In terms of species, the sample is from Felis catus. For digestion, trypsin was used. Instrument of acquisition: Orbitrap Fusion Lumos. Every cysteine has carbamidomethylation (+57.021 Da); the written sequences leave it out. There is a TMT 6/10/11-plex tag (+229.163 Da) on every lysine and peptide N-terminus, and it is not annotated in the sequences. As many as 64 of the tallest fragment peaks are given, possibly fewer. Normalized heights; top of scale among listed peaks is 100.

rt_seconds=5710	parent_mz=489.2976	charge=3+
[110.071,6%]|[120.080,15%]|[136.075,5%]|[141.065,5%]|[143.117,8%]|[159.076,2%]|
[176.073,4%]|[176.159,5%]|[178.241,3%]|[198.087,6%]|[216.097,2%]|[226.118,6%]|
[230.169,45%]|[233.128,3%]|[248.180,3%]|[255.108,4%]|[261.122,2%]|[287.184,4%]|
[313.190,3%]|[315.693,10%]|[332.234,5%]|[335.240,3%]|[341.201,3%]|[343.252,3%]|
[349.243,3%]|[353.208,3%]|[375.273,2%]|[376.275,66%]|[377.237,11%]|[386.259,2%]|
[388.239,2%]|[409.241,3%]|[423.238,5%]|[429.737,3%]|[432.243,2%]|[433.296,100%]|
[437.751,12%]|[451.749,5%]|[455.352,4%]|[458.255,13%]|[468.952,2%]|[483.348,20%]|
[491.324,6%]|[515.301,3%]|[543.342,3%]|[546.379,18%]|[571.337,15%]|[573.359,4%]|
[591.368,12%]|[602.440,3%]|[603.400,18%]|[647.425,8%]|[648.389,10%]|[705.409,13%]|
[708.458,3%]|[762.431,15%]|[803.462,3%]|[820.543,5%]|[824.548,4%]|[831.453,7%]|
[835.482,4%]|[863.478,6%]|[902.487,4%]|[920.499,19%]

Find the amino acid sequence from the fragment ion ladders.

Neutral precursor mass: 1464.871 Da, from m/z 489.2976 at charge 3+.

The y series goes from the C-terminus, and its starting value is water plus a proton (19.018):
y1 376.275: +357.257 = K(+229.16)
y2 433.296: +57.021 = G
y3 546.379: +113.083 = L/I
y4 603.400: +57.021 = G
What remains between the final y ion and the whole peptide (MH+)? 862.48 = residues left unassigned

b series read N-terminus first; origin at a proton (1.007):
b1 377.237: +376.230 = F with the terminal +229.16
b3 591.368: +214.131 = possibly L/I + T
b4 648.389: +57.021 = G
b5 705.409: +57.020 = G
b6 762.431: +57.022 = G
b7 863.478: +101.047 = T
b8 920.499: +57.021 = G
What is left from the last b ion to MH+ less water: 527.37 = residues left unassigned

Combined: F[gap 214.131]GGGTGLGK. These steps give only the mass of each gap. I and L are not distinguished.

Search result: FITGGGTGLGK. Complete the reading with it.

214.131: IT, 214.132 by calculation
The whole peptide comes to 1464.871 Da, against 1464.871 measured.

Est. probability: 0.99
Identified fragments:
  120.080 immonium F
  141.065 int. TG-H2O
  159.076 int. TG
  198.087 int. TGG-H2O
  216.097 int. TGG
  230.169 whole tag
  349.243 a1+
  376.275 y1+
  377.237 b1+
  433.296 y2+
  546.379 y3+
  573.359 b3-H2O+
  591.368 b3+
  603.400 y4+
  648.389 b4+
  705.409 b5+
  762.431 b6+
  835.482 a7+
  863.478 b7+
  902.487 b8-H2O+
  920.499 b8+